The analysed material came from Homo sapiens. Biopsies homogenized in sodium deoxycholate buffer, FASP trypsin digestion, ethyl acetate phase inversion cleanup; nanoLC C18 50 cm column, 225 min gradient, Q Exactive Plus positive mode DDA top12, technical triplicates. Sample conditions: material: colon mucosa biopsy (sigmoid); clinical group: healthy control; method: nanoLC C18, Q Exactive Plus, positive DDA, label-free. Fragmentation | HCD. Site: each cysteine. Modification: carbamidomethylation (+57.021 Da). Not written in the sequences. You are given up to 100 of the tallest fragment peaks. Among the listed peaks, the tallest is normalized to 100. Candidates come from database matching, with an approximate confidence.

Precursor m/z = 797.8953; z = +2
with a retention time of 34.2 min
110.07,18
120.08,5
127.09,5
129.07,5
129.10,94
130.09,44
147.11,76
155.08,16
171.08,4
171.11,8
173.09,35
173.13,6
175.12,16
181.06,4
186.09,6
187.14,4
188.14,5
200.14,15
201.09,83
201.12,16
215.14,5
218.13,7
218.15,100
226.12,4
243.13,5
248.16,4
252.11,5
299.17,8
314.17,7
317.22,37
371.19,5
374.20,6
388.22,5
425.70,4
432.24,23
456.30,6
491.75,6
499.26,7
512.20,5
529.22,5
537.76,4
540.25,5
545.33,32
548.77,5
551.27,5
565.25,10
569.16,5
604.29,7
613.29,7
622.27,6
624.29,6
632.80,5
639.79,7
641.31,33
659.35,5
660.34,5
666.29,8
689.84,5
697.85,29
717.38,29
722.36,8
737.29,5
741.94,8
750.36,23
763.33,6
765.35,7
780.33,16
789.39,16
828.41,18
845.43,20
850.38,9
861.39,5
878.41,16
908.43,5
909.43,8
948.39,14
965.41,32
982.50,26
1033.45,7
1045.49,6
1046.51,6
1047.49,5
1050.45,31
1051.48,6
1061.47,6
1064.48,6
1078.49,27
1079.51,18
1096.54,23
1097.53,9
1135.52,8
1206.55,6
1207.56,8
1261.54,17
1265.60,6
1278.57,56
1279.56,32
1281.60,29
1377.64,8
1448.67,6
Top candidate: AEIGQNHQGDLDVAK
Estimated confidence: 0.99
Monoisotopic mass: 1593.7747 Da
Precursor error: +0.8 ppm
Intensity explained: 73%
Protein match: N-acetylneuraminate-9-phosphate synthase (NANS, Q9NR45)
Measured neutral mass: 1593.776 Da
Fragment matches: y1 +K (147.11), y2 +A (218.15), y3 +V (317.22), y4 +D (432.24), y5 +L (545.33), y7 +GD (717.38), y8 +Q (845.43), y9 +H (982.50), y9^2 (491.75), y10 +N (1096.54), y10^2 (548.77), y12 +GQ (1281.60), y12^2 (641.31), y13^2 +I (697.85), b2 +AE (201.09), b3 +I (314.17), b4 +G (371.19), b5 +Q (499.26), b6 +N (613.29), b7 +H (750.36), b8 +Q (878.41), b10 +GD (1050.45), b12 +LD (1278.57), b12^2 (639.79), b13 +V (1377.64), b14 +A (1448.67), y1-18 (129.10), y1-17 (130.09), y2-18 (200.14), y2-17 (201.12), y8-17 (828.41), y10-17 (1079.51), y10-17^2 (540.25), y11-17 (1207.56), y11-17^2 (604.29), y12-17^2 (632.80), b8-17 (861.39), b10-17 (1033.45), b12-17 (1261.54), a2 (173.09), a7 (722.36), prec-17^2 (789.39), internal IG (171.11), internal GQ (186.09), internal EI-28 (215.14), internal EI (243.13), internal NH (252.11), internal IGQ (299.17), Imm-H (110.07)